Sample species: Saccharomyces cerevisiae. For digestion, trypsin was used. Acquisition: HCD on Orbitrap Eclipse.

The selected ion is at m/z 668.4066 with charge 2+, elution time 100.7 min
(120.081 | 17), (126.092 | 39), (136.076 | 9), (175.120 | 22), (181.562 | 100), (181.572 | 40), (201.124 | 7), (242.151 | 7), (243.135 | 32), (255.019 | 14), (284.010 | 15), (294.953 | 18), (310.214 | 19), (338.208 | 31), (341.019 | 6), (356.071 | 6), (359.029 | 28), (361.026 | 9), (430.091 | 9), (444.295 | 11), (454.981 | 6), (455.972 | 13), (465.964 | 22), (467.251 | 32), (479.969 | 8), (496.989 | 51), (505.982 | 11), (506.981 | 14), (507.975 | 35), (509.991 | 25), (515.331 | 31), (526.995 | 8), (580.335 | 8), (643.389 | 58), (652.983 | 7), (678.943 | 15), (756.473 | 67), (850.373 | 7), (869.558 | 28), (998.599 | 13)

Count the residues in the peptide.
Peptide length = 11 residues.

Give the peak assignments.
756.47	y6+
643.39	y5+
126.09	imm K(ac)-NH3
467.25	b4+
515.33	y4+
338.21	b3+
869.56	y7+
175.12	y1+
310.21	a3+
998.60	y8+
444.30	y3+
580.34	b5+

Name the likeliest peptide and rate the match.
[Gln->pyro-Glu]-QLIELLQAK[Acetyl]VR
ID confidence: firm, 99%

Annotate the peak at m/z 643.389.
The ion y5+ gives the peak at m/z 643.389; it corresponds to the last 5 residues (QAKVR), charge 1+.

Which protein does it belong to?
V-type proton ATPase subunit H (VMA13, P41807), residues 397 to 407.

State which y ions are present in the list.
y1, y3, y4, y5, y6, y7 and y8.